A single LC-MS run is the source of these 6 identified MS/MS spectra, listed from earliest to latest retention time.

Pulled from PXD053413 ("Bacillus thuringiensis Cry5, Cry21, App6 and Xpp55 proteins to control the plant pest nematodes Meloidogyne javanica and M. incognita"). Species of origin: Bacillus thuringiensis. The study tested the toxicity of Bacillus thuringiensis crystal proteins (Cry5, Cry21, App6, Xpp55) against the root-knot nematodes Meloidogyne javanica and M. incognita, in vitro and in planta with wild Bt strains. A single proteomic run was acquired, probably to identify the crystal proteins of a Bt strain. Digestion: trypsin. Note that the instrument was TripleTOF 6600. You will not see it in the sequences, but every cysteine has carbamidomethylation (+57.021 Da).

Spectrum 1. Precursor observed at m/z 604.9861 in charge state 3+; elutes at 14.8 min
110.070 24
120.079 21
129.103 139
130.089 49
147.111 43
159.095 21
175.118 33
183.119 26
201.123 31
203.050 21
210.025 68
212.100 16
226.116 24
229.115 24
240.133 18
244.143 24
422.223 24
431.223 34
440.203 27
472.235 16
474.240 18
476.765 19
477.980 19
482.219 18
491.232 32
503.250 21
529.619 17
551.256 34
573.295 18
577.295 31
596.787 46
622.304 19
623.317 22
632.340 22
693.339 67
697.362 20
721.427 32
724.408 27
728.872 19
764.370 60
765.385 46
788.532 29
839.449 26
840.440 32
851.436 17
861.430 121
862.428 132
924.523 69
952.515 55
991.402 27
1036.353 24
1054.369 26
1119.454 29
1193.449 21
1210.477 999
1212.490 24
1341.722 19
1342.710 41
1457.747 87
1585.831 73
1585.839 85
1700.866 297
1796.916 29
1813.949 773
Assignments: 129.103 y1-H2O, 147.111 y1, 159.095 y3-H2O(2+), 201.123 a2, 229.115 b2, 422.223 y4, 431.223 y9(2+), 472.235 b4, 476.765 b8(2+), 551.256 y5, 622.304 y6, 693.339 y7, 728.872 y14(2+), 764.370 y8, 839.449 b7, 861.430 y9, 862.428 y9 isotope, 924.523 a8, 952.515 b8, 1341.722 y13
Leading candidate: LDKDNRPIPAAAESSTK
Confidence in the match: highly likely, 90%

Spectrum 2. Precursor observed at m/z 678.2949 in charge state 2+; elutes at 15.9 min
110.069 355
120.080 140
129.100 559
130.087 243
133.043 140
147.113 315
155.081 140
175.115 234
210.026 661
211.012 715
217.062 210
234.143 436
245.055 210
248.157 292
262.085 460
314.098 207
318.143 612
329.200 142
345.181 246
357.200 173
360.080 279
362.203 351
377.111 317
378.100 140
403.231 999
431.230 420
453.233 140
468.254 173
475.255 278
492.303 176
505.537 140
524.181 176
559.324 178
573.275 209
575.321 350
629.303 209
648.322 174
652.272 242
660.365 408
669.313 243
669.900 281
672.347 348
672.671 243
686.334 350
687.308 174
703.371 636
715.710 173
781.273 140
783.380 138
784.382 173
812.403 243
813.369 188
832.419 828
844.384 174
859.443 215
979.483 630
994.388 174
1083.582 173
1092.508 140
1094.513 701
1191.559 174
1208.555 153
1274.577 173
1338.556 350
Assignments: 120.080 Imm-F, 130.087 y1-NH3, 147.113 y1, 234.143 y2, 245.055 b2-NH3, 262.085 b2, 345.181 y3-NH3, 360.080 b3-NH3, 362.203 y3, 377.111 b3, 524.181 b4, 575.321 y5, 686.334 y6-NH3, 703.371 y6, 781.273 b6, 832.419 y7, 979.483 y8, 994.388 b8, 1094.513 y9, 1208.555 y10
Leading candidate: M(+15.99)NDFEQNVQSK
Confidence in the match: almost certain, 99%

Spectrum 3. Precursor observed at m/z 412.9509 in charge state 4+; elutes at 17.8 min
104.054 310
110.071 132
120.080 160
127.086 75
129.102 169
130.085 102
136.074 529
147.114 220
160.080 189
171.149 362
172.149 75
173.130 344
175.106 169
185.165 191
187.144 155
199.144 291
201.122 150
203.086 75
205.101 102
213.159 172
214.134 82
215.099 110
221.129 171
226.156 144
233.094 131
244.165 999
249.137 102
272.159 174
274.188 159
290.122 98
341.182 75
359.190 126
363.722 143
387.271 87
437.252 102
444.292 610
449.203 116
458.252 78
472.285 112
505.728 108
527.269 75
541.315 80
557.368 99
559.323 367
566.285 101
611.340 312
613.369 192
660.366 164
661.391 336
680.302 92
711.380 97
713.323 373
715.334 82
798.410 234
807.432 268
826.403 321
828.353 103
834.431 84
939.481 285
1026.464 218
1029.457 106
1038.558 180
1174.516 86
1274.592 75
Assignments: 104.054 Imm-M, 110.071 Imm-H, 120.080 Imm-F, 129.102 y1-H2O, 130.085 y1-NH3, 136.074 Imm-Y, 147.114 y1, 205.101 a2, 226.156 y2-H2O, 233.094 b2, 244.165 y2, 341.182 y3-H2O, 359.190 y3, 458.252 y4, 505.728 b9-H2O(2+), 828.353 b7
Leading candidate: MTFSSHHLSYVDPK
Confidence in the match: highly likely, 90%

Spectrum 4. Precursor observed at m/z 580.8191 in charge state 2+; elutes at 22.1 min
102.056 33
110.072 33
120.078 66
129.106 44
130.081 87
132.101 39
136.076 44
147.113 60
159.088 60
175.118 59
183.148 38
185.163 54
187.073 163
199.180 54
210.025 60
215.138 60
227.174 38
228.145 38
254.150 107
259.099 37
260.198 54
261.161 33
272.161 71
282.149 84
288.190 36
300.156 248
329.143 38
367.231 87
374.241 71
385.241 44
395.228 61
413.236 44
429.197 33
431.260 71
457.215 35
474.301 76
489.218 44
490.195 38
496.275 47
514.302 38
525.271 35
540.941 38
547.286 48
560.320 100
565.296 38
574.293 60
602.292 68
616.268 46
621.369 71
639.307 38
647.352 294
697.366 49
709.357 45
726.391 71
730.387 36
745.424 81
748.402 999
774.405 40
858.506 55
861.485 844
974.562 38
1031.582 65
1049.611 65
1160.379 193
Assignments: 102.056 a1, 147.113 y1, 187.073 b2, 199.180 int(II-CO), 215.138 int(IT), 227.174 int(II), 260.198 y2, 272.161 a3, 282.149 b3-H2O, 300.156 b3, 374.241 y3, 395.228 b4-H2O, 413.236 b4, 496.275 b5-H2O, 560.320 y4, 647.352 y5, 730.387 y6-H2O, 748.402 y6, 861.485 y7, 974.562 y8, 1031.582 y9
Leading candidate: EGIITSWNIK
Confidence in the match: almost certain, 99%
Likely co-fragmented peptide: MDRVHELLNTVGLNK (3+), giving 431.260 y4, 639.307 b5, 745.424 y7, 858.506 y8

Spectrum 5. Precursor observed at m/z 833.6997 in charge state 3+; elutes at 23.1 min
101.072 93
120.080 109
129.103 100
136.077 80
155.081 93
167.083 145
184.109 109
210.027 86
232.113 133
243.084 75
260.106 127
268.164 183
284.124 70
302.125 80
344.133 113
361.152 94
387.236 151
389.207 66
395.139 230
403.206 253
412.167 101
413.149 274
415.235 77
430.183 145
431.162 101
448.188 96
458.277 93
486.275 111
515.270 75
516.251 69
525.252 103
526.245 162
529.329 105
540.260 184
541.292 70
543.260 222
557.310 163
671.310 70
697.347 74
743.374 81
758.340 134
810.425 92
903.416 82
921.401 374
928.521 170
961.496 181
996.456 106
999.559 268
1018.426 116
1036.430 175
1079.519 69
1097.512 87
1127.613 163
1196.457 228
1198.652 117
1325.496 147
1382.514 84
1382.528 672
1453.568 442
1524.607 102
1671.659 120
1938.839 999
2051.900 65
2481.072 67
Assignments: 101.072 a1, 120.080 Imm-F, 136.077 Imm-Y, 155.081 int(PG), 232.113 a2, 243.084 b2-NH3, 260.106 b2, 344.133 b3-NH3, 361.152 b3, 403.206 y4, 415.235 int(PGLF), 430.183 b4-H2O, 431.162 b4-NH3, 448.188 b4, 486.275 int(PGLFA), 540.260 y5, 543.260 b5-H2O, 557.310 int(PGLFAA), 671.310 y6, 697.347 b7-H2O, 758.340 y7, 810.425 b8-H2O, 921.401 y8, 1018.426 y9-H2O, 1036.430 y9, 1196.457 y10, 1325.496 y11, 1382.528 y12, 1453.568 y13, 1524.607 y14, 1671.659 y15, 1938.839 y18, 2051.900 y19
Leading candidate: QMTSIPGLFAAGECDYSMHGGNR
Confidence in the match: almost certain, 99%
Likely co-fragmented peptide: LLDQAQAGDNIGALLR (2+), giving 928.521 y9, 999.559 y10, 1127.613 y11, 1198.652 y12

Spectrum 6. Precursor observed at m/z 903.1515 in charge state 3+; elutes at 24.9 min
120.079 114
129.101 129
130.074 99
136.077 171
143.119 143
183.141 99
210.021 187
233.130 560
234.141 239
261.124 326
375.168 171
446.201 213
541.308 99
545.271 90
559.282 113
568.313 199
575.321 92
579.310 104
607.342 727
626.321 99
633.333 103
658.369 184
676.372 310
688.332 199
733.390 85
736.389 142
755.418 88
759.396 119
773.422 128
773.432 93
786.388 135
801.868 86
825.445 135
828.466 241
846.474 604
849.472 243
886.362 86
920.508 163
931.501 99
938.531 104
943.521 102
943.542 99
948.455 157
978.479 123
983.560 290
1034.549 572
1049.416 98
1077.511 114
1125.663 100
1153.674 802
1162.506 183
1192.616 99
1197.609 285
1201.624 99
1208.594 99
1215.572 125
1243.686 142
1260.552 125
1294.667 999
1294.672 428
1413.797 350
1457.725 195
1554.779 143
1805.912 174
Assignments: 129.101 y1-H2O, 136.077 Imm-Y, 143.119 a2, 233.130 int(PY-CO), 234.141 y2, 261.124 int(PY), 375.168 int(PYN), 446.201 int(PYNA), 568.313 int(PPLPY), 607.342 y5, 688.332 int(PYNALE), 733.390 b8, 736.389 y6, 825.445 y14-H2O(2+), 828.466 b9-H2O, 846.474 b9, 849.472 y7, 920.508 y8, 931.501 y16(2+), 943.542 b10, 1034.549 y9, 1153.674 b12, 1197.609 y10, 1294.667 y11, 1413.797 b14, 1457.725 y12, 1554.779 y13
Leading candidate: AVPIGGHTLPPLPYPYNALEPYISK
Confidence in the match: almost certain, 99%